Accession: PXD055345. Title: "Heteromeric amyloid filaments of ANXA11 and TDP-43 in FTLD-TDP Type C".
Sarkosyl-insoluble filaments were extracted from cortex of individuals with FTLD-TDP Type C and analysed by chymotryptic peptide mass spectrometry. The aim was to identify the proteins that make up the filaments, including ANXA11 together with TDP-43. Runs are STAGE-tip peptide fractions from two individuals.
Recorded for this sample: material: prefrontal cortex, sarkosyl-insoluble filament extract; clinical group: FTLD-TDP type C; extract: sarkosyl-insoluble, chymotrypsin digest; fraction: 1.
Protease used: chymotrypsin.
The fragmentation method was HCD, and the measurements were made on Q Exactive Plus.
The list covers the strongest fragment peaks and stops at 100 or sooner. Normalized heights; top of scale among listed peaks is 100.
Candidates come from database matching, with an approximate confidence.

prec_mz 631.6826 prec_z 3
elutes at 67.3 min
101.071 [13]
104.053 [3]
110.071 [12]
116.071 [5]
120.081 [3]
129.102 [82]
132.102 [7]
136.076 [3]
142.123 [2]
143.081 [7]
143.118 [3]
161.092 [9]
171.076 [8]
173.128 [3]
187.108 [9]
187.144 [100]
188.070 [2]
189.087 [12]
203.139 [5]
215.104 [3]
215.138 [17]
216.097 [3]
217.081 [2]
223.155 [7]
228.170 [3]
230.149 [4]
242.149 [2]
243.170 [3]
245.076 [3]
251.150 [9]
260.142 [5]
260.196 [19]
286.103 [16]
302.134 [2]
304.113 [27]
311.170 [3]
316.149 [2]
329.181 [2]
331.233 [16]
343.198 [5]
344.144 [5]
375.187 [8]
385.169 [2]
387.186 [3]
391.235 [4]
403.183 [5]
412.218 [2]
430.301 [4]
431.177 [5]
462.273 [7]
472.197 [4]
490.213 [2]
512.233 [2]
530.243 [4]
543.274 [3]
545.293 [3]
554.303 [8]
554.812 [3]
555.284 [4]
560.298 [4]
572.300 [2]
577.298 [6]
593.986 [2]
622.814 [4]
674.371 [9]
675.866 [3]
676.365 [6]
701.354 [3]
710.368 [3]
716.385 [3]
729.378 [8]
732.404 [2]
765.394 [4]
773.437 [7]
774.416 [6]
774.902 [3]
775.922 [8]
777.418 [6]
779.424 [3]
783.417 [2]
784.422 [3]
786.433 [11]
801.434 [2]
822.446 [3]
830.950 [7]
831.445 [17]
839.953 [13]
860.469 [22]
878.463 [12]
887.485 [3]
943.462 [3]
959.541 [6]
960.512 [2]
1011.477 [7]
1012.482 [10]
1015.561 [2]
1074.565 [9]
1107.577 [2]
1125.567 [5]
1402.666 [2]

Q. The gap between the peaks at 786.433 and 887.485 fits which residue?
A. The observed gap, 101.052, agrees with the residue mass of threonine (T), 101.048.

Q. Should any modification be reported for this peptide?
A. No, nothing to report.

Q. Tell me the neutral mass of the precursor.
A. Taking the proton mass 1.00728 off the m/z and then multiplying by 3 gives 1892.026 Da.

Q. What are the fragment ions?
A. 132.10 = y1, 260.20 = y2, 391.24 = y3, 462.27 = y4, 577.30 = y5, 676.37 = y6, 777.42 = y7, 878.46 = y8, 554.30 = y10++, 675.87 = y12++, 732.40 = y13++, 775.92 = y14++, 839.95 = y15++, 215.14 = b2, 343.20 = b3, 786.43 = b7, 887.49 = b8, 1015.56 = b9, 716.39 = b13++, 243.17 = y2-NH3, 545.29 = y10-H2O++, 830.95 = y15-H2O++, 831.45 = y15-NH3++, 412.22 = b4-H2O, 187.14 = a2, 311.17 = internal-IQS-H2O, 316.15 = internal-TVD, 329.18 = internal-IQS, 387.19 = internal-TVDA, 101.07 = imm Q, 104.05 = imm M

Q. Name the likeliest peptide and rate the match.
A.
- TIQSLKDTKTTVDAMKL - 0.99
Looks chimeric with: STDVSVDEVKAL, charge 2, m/z 631.83; its peaks: 189.09 = b2, 203.14 = y2, 304.11 = b3, 331.23 = y3, 403.18 = b4, 430.30 = y4, 490.21 = b5, 674.37 = y6, 773.44 = y7, 860.47 = y8, 959.54 = y9, 1074.57 = y10